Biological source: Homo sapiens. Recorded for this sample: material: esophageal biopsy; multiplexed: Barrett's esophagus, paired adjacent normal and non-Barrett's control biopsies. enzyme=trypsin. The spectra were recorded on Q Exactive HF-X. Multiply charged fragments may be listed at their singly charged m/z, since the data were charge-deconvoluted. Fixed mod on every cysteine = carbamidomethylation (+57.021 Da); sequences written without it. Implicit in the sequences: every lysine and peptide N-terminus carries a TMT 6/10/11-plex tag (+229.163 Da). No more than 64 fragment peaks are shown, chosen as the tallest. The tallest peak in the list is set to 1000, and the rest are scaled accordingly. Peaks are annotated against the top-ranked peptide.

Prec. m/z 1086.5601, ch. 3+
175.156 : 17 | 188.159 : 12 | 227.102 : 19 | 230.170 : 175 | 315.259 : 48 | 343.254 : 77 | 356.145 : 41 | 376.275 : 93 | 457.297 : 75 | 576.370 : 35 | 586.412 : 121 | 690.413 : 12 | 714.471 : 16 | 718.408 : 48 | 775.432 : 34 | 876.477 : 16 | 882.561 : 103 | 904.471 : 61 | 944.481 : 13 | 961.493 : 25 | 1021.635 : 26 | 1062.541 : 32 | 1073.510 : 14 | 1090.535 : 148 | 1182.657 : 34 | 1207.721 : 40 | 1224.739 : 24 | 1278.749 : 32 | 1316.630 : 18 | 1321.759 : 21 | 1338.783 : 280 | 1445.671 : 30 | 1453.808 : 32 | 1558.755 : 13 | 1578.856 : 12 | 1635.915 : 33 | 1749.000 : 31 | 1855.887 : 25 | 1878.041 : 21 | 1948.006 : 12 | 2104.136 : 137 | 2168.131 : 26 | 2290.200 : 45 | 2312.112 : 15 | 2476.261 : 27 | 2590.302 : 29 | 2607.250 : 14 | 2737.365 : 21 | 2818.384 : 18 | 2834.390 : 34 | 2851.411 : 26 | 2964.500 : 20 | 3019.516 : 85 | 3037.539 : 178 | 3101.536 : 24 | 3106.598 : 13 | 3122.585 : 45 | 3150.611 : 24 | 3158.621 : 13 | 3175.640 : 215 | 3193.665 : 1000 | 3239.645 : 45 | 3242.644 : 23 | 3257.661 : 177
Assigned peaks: 376.28: y1 +K, 586.41: y3 +PL, 714.47: y4 +Q, 882.56: y6 +PA, 1224.74: y8 +WR, 1338.78: y9 +N, 1453.81: y10 +D, 2168.13: y16, 343.25: b1 +L, 457.30: b2 +N, 718.41: b4 +FN, 775.43: b5 +G, 904.47: b6 +E, 961.49: b7 +G, 1090.54: b8 +E, 1316.63: b10 +PE, 1445.67: b11 +E, 1558.76: b12 +L, 1021.64: y7-NH3, 1207.72: y8-NH3, 1321.76: y9-NH3, 1635.92: y12-CH4SO, 1749.00: y13-CH4SO, 1878.04: y14-CH4SO, 2104.14: y16-CH4SO, 2290.20: y18-CH4SO, 2476.26: y20-CH4SO, 2590.30: y21-CH4SO, 2737.37: y22-CH4SO, 2851.41: y23-CH4SO, 1073.51: b8-NH3, 1855.89: b15-CH4SO, 2312.11: b18-CH4SO, 2818.38: b23-CH4SO, 315.26: a1, 576.37: a3, 690.41: a4, 876.48: a6, 1062.54: a8, 3257.66: precursor, 356.15: EPE internal, 230.17: cleaved tag
Interpretation: LNFNGEGEPEELM(+15.99)VDNWRPAQPLK, probability 0.99
PTMs: oxidation on M13
Chemical formula: C139[13C]8H227N35[15N]2O44S
Mass error: -0.2 ppm
Explained intensity: 55%
Bond coverage: 17 of 23
Protein: Carbonic anhydrase 2 (CA2, P00918)
Protein positions: 228-251
Observed mass: 3256.658 Da